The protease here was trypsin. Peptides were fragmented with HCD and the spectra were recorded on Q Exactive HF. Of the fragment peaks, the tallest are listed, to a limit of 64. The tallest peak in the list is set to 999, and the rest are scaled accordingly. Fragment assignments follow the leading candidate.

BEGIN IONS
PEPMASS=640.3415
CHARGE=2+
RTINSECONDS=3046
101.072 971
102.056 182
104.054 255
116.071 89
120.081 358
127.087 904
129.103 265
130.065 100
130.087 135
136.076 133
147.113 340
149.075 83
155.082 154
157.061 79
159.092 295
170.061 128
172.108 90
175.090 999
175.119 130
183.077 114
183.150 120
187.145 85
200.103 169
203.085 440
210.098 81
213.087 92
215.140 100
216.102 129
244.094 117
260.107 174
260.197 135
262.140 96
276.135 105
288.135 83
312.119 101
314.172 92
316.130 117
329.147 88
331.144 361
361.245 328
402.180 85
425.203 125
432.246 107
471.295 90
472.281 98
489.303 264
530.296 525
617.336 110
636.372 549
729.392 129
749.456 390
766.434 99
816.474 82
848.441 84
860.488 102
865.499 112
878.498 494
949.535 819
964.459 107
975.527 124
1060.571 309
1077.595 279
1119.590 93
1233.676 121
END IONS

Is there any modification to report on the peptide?
No modification to report.

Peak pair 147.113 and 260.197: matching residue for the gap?
Between the peaks lies a gap of 113.084, matching leucine or isoleucine (L/I), for which the residue mass is 113.084.

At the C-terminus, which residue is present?
Lysine (K).

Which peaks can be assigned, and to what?
y1	147.113
y2	260.197
y3	361.245
y4	489.303
y5	636.372
y6	749.456
y7	878.498
y8	949.535
y9	1077.595
b2	203.085
b3	331.144
b4	402.180
y1-H2O	129.103
y1-NH3	130.087
y4-H2O	471.295
y4-NH3	472.281
y7-H2O	860.488
y9-NH3	1060.571
y9-H2O++	530.296
a2	175.090
internal-QA-CO	172.108
internal-TL-CO	187.145
internal-QA	200.103
internal-TL	215.140
internal-MQ	260.107
internal-FQ	276.135
internal-AEL	314.172
internal-QAE	329.147
immonium Q	101.072
immonium E	102.056
immonium M	104.054
immonium F	120.081

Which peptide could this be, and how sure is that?
AMQAELFQTLK (confidence 99%)

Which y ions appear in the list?
y1, y2, y3, y4, y5, y6, y7, y8 and y9.

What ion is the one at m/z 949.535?
It is y8 at m/z 949.535: the last 8 residues (AELFQTLK), charge 1+.